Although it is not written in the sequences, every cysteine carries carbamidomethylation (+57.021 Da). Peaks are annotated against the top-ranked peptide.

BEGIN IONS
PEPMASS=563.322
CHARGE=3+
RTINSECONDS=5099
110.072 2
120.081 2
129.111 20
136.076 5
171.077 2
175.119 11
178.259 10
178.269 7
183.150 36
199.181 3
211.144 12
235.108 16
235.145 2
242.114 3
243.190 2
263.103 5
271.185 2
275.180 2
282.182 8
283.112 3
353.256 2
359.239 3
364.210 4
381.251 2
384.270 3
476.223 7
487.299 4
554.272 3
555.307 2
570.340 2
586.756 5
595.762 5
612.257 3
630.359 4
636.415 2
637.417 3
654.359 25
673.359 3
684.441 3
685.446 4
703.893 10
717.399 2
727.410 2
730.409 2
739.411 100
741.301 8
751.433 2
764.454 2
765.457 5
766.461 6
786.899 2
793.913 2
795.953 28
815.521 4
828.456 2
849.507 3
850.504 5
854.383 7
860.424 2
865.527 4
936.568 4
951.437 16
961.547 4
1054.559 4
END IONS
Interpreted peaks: [(175.119, "y1"), (630.359, "y6"), (727.410, "y7"), (364.210, "y7++"), (828.456, "y8"), (1054.559, "y10"), (654.359, "y12++"), (703.893, "y13++"), (739.411, "y14++"), (795.953, "y15++"), (211.144, "b2"), (282.182, "b3"), (381.251, "b4"), (961.547, "b9"), (730.409, "y14-H2O++"), (183.150, "a2"), (353.256, "a4")]
Peptide call: PIAVPRPETPPVSTAR [high, 99%]
Chemical formula: C75H126N22O22; Calculated monoisotopic mass: 1686.9417 Da; Species: Rhizobium etli; Measured neutral mass: 1686.944 Da; Residues the ladder does not order: P5-R6, P7-E8, P11-A15

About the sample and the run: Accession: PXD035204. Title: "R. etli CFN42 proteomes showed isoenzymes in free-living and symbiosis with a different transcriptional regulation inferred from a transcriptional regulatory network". Organism(s): Rhizobium etli CFN 42. Sample details: strain: CFN42; material: free-living cells; setting: free-living culture; time: 6 h growth; medium: minimal medium with ammonium chloride and succinate. Peptides were generated by digestion with trypsin. Tandem mass spectra were obtained on LTQ by means of HCD fragmentation.